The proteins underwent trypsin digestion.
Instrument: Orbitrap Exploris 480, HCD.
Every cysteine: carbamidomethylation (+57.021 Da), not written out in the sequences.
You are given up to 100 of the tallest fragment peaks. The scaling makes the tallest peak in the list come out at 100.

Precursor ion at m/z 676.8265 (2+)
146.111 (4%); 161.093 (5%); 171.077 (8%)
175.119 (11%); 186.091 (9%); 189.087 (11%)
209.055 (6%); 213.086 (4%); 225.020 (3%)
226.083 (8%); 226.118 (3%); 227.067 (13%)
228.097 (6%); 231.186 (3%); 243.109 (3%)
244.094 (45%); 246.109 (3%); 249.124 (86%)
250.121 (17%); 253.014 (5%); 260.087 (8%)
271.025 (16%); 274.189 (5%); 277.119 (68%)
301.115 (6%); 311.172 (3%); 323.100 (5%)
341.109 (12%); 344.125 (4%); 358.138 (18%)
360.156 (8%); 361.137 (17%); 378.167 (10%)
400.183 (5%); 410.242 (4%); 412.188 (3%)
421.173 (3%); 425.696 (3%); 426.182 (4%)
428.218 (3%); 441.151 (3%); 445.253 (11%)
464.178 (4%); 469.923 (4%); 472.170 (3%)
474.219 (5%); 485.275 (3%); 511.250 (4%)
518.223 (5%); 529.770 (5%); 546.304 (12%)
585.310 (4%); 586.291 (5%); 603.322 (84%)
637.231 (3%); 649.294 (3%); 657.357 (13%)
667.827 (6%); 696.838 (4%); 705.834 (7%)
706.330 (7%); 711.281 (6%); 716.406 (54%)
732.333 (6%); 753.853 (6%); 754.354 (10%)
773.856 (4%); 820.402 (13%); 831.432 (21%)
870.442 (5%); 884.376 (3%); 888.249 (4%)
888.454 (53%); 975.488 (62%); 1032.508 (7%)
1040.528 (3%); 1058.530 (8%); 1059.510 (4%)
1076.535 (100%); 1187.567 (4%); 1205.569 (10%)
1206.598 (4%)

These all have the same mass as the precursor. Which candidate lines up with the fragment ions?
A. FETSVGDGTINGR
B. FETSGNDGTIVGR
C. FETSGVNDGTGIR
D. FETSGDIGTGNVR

D
In terms of matched b and y ions, the counts are 7 for A, 8 for B, 8 for C and 13 for D.

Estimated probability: 0.99
Peak labels: 161.093 int TS-CO, 171.077 int TS-H2O, 175.119 y1, 189.087 int TS, 228.097 int TSG-H2O, 246.109 int TSG, 249.124 a2, 260.087 int SGD, 274.189 y2, 277.119 b2, 360.156 b3-H2O, 361.137 int TSGD, 378.167 b3, 445.253 y4, 529.770 y11-H2O++, 546.304 y5, 585.310 y6-H2O, 586.291 y6-NH3, 603.322 y6, 667.827 p-H2O++, 716.406 y7, 831.432 y8, 870.442 y9-H2O, 888.454 y9, 975.488 y10, 1058.530 y11-H2O, 1059.510 y11-NH3, 1076.535 y11, 1187.567 y12-H2O, 1205.569 y12